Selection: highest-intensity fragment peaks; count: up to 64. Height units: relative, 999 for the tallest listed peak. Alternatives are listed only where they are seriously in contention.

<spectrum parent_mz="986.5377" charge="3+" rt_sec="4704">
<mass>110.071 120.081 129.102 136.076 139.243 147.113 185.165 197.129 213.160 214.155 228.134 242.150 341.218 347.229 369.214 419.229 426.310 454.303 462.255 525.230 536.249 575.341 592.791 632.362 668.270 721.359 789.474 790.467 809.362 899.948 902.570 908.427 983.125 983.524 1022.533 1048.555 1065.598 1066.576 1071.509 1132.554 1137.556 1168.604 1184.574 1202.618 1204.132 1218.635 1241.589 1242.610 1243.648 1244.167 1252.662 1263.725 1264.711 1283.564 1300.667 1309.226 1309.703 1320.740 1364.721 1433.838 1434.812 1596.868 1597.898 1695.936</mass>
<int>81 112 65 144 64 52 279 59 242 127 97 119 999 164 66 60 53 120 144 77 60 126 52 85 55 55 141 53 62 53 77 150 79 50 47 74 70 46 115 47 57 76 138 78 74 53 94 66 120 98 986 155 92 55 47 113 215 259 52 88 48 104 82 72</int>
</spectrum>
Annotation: {"147.113": "y1", "347.229": "y3", "462.255": "y4", "575.341": "y5", "789.474": "y7", "902.570": "y8", "1263.725": "y11", "632.362": "y11^2+", "1320.740": "y12", "1433.838": "y13", "1596.868": "y14", "1695.936": "y15", "1204.132": "y21^2+", "1252.662": "y22^2+", "213.160": "b2", "341.218": "b3", "454.303": "b4", "129.102": "y1-H2O", "1243.648": "y22-H2O^2+", "1300.667": "y23-NH3^2+", "1364.721": "y24-NH3^2+", "185.165": "a2", "426.310": "a4", "214.155": "internal QL-CO", "228.134": "internal VQ", "242.150": "internal QL", "369.214": "internal LGPT", "525.230": "internal PPNTD", "110.071": "imm H", "120.081": "imm F", "136.076": "imm Y"}
Best match: LVQLPPNTDHFVYLGPTYITILN[+0.9840]SLK
How sure: high, 99%
PTMs: deamidation on N23
Theoretical neutral mass: 2956.5950 Da
Share of listed intensity explained: 68%
Bonds covered: 15 of 25
Stretches of unproven order: L1-V2, P6-F11, P16-Y18, T20-I21, S24-L25

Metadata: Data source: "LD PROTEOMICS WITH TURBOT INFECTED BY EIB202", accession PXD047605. The sample material stems from Scophthalmus maximus. Recorded for this sample: material: liver lipid droplets; time: 48 hours post-injection; treatment: PBS injection (control). The digest was prepared with trypsin. Mass spectrometer Q Exactive HF, fragmentation HCD.